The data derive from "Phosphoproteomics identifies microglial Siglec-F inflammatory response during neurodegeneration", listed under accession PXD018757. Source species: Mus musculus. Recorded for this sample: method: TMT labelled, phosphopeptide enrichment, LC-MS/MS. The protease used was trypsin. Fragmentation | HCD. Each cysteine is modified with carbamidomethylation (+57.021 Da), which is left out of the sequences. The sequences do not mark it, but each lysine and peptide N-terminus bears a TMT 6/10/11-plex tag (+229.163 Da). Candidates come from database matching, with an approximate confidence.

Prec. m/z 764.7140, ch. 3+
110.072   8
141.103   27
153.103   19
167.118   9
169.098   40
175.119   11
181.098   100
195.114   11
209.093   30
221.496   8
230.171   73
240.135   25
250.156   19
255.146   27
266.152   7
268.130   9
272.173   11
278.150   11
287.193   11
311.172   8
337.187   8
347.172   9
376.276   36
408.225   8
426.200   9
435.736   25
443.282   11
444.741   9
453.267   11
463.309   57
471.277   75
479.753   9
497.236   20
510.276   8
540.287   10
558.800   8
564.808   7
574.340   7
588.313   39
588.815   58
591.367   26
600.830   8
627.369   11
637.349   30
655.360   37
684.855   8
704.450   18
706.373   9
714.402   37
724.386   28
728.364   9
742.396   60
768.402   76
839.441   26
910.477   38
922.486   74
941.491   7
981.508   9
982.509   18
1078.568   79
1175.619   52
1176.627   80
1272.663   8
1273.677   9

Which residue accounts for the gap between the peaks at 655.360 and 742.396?
Measured gap 87.036 versus residue mass 87.032: a match to serine (S).

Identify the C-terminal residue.
Arginine, symbol R.

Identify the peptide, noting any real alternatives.
GPSPSSPT[+79.9663]PPPAAAPAEQAPR
Probability: 0.95

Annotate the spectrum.
141.10 -> int. PA-CO | 167.12 -> int. PP-CO | 169.10 -> int. PA | 175.12 -> y1+ | 195.11 -> int. PP | 230.17 -> intact tag | 240.14 -> int. PAA | 255.15 -> y2-NH3+ | 266.15 -> int. PPA | 272.17 -> y2+ | 287.19 -> b1+ | 311.17 -> int. PAAA | 337.19 -> int. PPAA | 408.23 -> int. PPAAA | 426.20 -> int. PAEQ | 443.28 -> a3+ | 453.27 -> b3-H2O+ | 471.28 -> b3+ | 497.24 -> int. PAEQA | 588.31 -> y12++ | 627.37 -> a5+ | 637.35 -> b5-H2O+ | 655.36 -> b5+ | 714.40 -> a6+ | 724.39 -> b6-H2O+ | 742.40 -> b6+ | 768.40 -> y7+ | 839.44 -> b7+ | 910.48 -> y9+ | 922.49 -> b8-H3PO4+ | 981.51 -> y10+ | 1078.57 -> y11+ | 1175.62 -> y12+ | 1272.66 -> y13+ | 1273.68 -> y13+ iso1

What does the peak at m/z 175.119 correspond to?
m/z 175.119 is labelled y1+, which refers to the last residue (R), charge 1+.

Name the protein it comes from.
Glucocorticoid-induced transcript 1 protein (Glcci1, Q8K3I9), residues 94 to 114.